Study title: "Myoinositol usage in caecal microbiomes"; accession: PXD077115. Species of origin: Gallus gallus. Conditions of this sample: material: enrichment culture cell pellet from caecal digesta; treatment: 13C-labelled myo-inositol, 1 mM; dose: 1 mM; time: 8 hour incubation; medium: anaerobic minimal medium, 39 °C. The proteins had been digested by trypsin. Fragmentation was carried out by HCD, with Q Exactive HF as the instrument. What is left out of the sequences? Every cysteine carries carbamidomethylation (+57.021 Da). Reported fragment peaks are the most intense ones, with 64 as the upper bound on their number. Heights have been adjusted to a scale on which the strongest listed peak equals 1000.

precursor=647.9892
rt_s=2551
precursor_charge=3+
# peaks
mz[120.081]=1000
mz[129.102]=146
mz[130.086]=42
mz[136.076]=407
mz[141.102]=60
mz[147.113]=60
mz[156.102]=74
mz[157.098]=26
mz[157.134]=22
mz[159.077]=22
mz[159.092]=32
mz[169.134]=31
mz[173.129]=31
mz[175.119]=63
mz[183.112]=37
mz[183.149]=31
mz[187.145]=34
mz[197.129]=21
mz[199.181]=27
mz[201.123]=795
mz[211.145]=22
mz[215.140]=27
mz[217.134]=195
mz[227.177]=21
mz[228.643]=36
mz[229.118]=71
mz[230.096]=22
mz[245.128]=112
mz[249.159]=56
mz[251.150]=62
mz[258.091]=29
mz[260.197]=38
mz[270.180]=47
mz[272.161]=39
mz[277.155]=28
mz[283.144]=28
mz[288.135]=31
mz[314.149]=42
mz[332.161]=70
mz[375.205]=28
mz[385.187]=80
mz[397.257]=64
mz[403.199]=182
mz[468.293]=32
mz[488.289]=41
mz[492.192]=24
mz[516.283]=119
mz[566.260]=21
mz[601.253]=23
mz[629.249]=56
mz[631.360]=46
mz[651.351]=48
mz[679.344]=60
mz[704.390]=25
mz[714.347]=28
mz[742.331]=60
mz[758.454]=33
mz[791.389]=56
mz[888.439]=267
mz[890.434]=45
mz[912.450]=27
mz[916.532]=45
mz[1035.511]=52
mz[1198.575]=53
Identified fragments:
mz,ion
147.113,y1
260.197,y2
397.257,y3
468.293,y4
631.360,y5
791.389,y6
888.439,y7
1035.511,y8
1198.575,y9
229.118,b2
129.102,y1-H2O
130.086,y1-NH3
201.123,a2
159.077,internal SA
183.149,internal IP-CO
211.145,internal IP
217.134,internal PF-CO
230.096,internal PC-CO
245.128,internal PF
249.159,internal IY-CO
251.150,internal HL
258.091,internal PC
272.161,internal SAI
277.155,internal IY
314.149,internal PFS-H2O
332.161,internal PFS
403.199,internal PFSA
492.192,internal PCYA
516.283,internal PFSAI
629.249,internal PCYAH
679.344,internal PFSAIY
742.331,internal PCYAHL
120.081,imm(F)
136.076,imm(Y)
Suggested sequence: DIPFSAIYFPCYAHLK, very strong, 99%
Molecular formula: C94H132N20O23S | Monoisotopic mass: 1940.9495 Da | Bonds covered: 10 of 15 | Order not fixed by the main ion series: D1-I2, P3-I7